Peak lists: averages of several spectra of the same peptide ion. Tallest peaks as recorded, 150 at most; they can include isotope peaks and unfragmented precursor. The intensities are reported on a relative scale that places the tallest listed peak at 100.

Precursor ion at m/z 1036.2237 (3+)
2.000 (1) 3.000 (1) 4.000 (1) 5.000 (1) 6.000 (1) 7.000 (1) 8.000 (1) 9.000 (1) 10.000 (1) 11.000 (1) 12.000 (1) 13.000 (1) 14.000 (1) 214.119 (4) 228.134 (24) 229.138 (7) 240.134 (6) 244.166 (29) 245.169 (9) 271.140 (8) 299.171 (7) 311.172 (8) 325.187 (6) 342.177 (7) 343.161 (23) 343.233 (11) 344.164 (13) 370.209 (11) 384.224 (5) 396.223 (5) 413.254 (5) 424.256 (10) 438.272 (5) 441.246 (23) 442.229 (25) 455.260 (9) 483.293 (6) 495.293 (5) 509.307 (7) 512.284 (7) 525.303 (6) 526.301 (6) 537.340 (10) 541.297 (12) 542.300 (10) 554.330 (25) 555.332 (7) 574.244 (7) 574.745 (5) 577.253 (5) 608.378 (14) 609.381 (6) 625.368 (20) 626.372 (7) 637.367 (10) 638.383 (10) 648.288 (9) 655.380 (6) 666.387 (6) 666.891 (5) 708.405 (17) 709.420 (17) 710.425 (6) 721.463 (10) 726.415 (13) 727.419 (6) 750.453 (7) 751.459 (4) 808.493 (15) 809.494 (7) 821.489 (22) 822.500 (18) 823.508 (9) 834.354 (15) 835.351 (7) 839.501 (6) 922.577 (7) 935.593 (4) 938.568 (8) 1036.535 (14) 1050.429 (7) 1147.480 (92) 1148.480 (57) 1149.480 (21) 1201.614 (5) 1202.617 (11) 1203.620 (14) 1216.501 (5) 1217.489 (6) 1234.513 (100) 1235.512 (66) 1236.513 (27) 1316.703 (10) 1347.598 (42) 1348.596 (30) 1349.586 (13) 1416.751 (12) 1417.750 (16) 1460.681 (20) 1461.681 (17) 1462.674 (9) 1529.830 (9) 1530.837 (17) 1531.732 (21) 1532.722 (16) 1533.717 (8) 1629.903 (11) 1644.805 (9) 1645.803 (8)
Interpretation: GAVAAALATLVTPAAALLALISPSEGEANQC[Carbamidomethyl]R
Match probability: 99%
Runners-up: none found
PTMs: carbamidomethylation on C31; Molecular formula: C134H228N38O44S; Theoretical neutral mass: 3105.6492 Da; Intensity explained: 65%; Bond coverage: 19 of 31; Organism: Escherichia coli; Order not fixed by the main ion series: G1-V3, T12-L17, S24-E25, G26-E27, N29-R32
Interpreted peaks:
y4+ 577.253
y5+ 648.288
y7+ 834.354
y9+ 1050.429
y10+ 1147.480
y10++ 574.244
y11+ 1234.513
y12+ 1347.598
y13+ 1460.681
y14+ 1531.732
y15+ 1644.805
b3+ 228.134
b4+ 299.171
b5+ 370.209
b6+ 441.246
b7+ 554.330
b8+ 625.368
b9+ 726.415
b10+ 839.501
b11+ 938.568
y11-H2O+ 1216.501
y11-NH3+ 1217.489
b9-H2O+ 708.405
b10-H2O+ 821.489
a6+ 413.254
internal AAA 214.119
internal PAA 240.134
internal PAAA 311.172
internal PAAAL 424.256
internal PAAALL 537.340
b3+ M+1 229.138
b7+ M+1 555.332
y10++ M+1 574.745
b8+ M+1 626.372
b9+ M+1 727.419
b10-H2O+ M+1 822.500
b10-H2O+ M+2 823.508
y7+ M+1 835.351
y10+ M+1 1148.480
y10+ M+2 1149.480
y11+ M+1 1235.512
y11+ M+2 1236.513
y12+ M+1 1348.596
y12+ M+2 1349.586
y13+ M+1 1461.681
y13+ M+2 1462.674
y14+ M+1 1532.722
y14+ M+2 1533.717
y15+ M+1 1645.803

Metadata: The sample was obtained from Escherichia coli. Frag. method: HCD.